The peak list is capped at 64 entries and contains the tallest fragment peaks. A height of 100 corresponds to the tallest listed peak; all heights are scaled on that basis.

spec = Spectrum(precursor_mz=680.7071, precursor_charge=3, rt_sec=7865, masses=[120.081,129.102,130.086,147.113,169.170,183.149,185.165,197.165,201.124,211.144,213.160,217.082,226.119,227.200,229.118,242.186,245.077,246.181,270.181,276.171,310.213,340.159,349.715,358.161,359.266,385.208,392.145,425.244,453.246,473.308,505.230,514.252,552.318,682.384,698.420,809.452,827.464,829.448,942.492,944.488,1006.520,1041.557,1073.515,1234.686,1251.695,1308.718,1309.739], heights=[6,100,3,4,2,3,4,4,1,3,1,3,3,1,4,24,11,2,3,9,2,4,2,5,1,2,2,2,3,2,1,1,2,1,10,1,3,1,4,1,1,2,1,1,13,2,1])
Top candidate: (+57.02)-VLDEFKPLVDEPQNLVK
Confidence in the match: 0.70
Ions assigned: immonium F at 120.081, a1 at 129.102, y1-NH3 at 130.086, y1 at 147.113, int(PL-CO) at 183.149, int(LV-CO) at 185.165, int(LD-CO) at 201.124, int(PL) at 211.144, int(LV) at 213.160, int(DE-CO) at 217.082, int(PQ) at 226.119, int(LD) at 229.118, a2 at 242.186, int(DE) at 245.077, y2 at 246.181, b2 at 270.181, int(FK) at 276.171, int(PLV) at 310.213, y6++ at 349.715, int(LDE) at 358.161, y3 at 359.266, b3 at 385.208, int(DEF) at 392.145, int(PQNL) at 453.246, y4 at 473.308, int(LDEF) at 505.230, b4 at 514.252, int(PQNLV) at 552.318, y6 at 698.420, y7-H2O at 809.452, y7 at 827.464, y8 at 942.492, y9 at 1041.557, y11 at 1251.695

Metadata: The sample is from Canis lupus familiaris. Cleavage enzyme: trypsin. The experiment used Q Exactive as its mass spectrometer.